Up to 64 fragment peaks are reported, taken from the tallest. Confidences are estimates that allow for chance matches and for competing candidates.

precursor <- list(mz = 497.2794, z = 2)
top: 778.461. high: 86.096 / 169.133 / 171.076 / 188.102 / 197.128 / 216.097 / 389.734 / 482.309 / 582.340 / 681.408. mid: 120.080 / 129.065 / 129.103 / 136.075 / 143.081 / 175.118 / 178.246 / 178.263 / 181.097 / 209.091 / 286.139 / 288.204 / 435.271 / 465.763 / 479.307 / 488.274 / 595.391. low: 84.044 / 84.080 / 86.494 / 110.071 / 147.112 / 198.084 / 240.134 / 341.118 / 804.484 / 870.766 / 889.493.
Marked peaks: imm L/I (86.10) | imm F (120.08) | int. PV-28 (169.13) | y1 (175.12) | a2 (188.10) | int. PV (197.13) | b2-18 (198.08) | b2 (216.10) | y2 (288.20) | y6^2 (389.73) | y3 (435.27) | prec-18^2 (488.27) | y4 (582.34) | y5 (681.41) | y6 (778.46)
Hits:
- NTPVFFLR, 90%
- NTPVFFIR, 5%
Calculated mass: 992.5444 Da
Precursor error: -0.1 ppm
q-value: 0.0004
Residues whose order the peaks leave open: N1-T2

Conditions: The sample: organism: Saccharomyces cerevisiae. The proteins underwent trypsin digestion. These are HCD spectra.